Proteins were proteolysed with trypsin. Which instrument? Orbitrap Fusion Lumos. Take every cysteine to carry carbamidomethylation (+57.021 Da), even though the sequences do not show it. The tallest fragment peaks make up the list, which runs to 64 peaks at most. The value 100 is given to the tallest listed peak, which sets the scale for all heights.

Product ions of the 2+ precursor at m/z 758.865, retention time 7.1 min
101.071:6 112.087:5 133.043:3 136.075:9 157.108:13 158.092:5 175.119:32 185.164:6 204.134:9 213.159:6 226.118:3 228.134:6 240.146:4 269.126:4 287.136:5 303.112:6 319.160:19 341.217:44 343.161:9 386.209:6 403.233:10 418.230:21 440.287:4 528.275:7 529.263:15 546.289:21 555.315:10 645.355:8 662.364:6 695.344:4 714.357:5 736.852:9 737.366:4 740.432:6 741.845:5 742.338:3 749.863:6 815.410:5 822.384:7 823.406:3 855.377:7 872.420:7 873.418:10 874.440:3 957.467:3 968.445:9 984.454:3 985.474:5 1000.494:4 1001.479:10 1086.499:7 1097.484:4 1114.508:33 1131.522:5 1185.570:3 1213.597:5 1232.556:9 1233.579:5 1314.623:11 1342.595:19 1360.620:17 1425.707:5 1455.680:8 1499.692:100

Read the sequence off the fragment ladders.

For the precursor at m/z 758.865 in charge state 2+, the neutral mass is 1515.715 Da.

Reading from the C-terminal end, the y series starts at water plus a proton (19.018):
y1 175.119: +156.101 = R
y3 403.233: +228.114 = possibly D + L/I, or E + V (order not shown)
y5 695.344: +292.111 = possibly E + Y (order not shown)
y6 855.377: +160.033 = C(+57.02)
y7 968.445: +113.068 = L/I
y8 1131.522: +163.077 = Y
y9 1232.556: +101.034 = T
y10 1360.620: +128.064 = Q
Taking the last y ion from MH+ leaves 156.10 = R

The b ladder begins at 1.007 (a proton) and is read from the N-terminus:
b? 386.209: +385.202 = a gap, left open
b? 662.364: +276.155 = possibly L/I + Y (order not shown)
b? 822.384: +160.020 = C(+57.02)
b? 1114.508: +292.124 = possibly E + Y (order not shown)
Between the last b ion and the whole peptide (MH+ - H2O): 384.20 = a gap, left open

Combined: RQTYLC{292.124}{228.114}R. These steps give only the mass of each gap. Read L as L or I.

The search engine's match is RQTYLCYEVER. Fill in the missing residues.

292.124 = YE (calculated 292.106)
228.114 = VE (calculated 228.111)
The peptide's calculated mass is 1515.714 Da.

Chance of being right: 0.99
Peaks accounted for: 1114.508 (b8+) | 175.119 (y1+) | 1342.595 (b10+) | 1360.620 (y10+) | 157.108 (y1-H2O+) | 1314.623 (a10+) | 403.233 (y3+) | 1232.556 (y9+) | 968.445 (y7+) | 136.075 (immonium Y) | 822.384 (b6+) | 855.377 (y6+) | 1086.499 (a8+) | 662.364 (b5+) | 749.863 (parent-H2O++) | 101.071 (immonium Q) | 386.209 (b3+) | 1131.522 (y8+) | 112.087 (immonium R-NH3) | 985.474 (b7+) | 287.136 (y2-NH3+) | 158.092 (y1-NH3+) | 1097.484 (b8-NH3+) | 695.344 (y5+) | 957.467 (a7+) | 133.043 (immonium C(cam))